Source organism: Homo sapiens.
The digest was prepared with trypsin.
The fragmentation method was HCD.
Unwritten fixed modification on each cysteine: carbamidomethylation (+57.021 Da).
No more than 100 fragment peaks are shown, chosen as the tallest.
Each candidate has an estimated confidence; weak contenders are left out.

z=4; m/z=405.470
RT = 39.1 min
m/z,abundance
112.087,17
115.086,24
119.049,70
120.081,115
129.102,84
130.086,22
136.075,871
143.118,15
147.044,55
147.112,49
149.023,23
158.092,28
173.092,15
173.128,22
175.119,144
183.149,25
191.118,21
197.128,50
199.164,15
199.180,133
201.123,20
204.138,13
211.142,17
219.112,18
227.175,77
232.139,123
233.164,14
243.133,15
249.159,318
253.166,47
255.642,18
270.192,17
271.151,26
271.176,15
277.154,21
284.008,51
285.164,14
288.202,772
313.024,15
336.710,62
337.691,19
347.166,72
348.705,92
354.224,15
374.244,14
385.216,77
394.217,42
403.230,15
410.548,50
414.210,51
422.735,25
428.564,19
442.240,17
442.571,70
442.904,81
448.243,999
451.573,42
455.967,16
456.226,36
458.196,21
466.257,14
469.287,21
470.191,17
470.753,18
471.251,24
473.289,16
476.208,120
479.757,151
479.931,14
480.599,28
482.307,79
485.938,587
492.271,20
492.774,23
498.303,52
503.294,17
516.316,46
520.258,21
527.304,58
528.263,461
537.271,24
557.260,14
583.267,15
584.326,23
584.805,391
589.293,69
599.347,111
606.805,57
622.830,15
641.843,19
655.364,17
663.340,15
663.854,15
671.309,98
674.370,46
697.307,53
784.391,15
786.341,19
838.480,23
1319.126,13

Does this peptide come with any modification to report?
Modifications to report: none.

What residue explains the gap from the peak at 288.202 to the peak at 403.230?
The residue matching the gap of 115.028 is aspartate (D), residue mass 115.027.

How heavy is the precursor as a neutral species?
Mass (neutral) 1617.851 Da, computed as (m/z − 1.00728) × 4.

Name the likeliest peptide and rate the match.
YIIRDNGDRIDLR [confident, 99%]

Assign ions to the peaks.
112.087 (Imm-R-NH3), 136.075 (Imm-Y), 158.092 (y1-NH3), 175.119 (y1), 199.180 (internal II-CO), 227.175 (internal II), 249.159 (a2), 270.192 (y2-H2O), 271.176 (y2-NH3), 277.154 (b2), 288.202 (y2), 336.710 (y5²⁺), 385.216 (y3-H2O), 403.230 (y3), 410.548 (y10³⁺), 422.735 (y7²⁺), 442.240 (internal GDRI), 448.243 (y11³⁺), 470.753 (y8-H2O²⁺), 479.757 (y8²⁺), 485.938 (y12³⁺), 498.303 (y4-H2O), 516.316 (y4), 528.263 (y9-H2O²⁺), 537.271 (y9²⁺), 606.805 (y10-NH3²⁺)

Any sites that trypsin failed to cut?
Missed cleavages: 2; C-terminal to R4 and R9.

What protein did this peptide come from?
DNA-directed RNA polymerase II subunit RPB1 (POLR2A, P24928), residues 418 to 430.

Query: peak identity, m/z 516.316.
m/z 516.316 is y4: the last 4 residues (IDLR), charge 1+.

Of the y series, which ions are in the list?
y1, y2, y3, y4, y5, y7, y8, y9, y10, y11 and y12.